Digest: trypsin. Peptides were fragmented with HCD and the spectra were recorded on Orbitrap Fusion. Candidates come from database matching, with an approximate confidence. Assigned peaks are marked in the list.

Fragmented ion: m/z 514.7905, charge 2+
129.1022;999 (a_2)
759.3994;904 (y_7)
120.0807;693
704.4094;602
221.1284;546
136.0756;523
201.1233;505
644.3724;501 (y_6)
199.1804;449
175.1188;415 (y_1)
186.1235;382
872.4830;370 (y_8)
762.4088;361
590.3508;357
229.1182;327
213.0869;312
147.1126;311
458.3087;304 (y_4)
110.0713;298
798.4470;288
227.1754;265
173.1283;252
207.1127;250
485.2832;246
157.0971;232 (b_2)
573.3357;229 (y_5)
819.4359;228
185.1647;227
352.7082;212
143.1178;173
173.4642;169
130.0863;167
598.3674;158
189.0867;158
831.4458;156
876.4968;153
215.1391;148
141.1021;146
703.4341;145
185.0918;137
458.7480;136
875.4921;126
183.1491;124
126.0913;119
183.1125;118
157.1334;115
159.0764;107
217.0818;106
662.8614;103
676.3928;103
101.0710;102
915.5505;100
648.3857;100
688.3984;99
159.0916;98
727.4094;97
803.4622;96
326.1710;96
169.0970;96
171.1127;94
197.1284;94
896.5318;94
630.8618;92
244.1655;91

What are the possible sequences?
GVIDADALVR
Certainty: 99%

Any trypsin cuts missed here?
No missed sites.

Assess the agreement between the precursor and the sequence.
Compared with the calculated m/z (514.7904), the error amounts to +0.2 ppm.

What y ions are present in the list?
y1, y4, y5, y6, y7 and y8.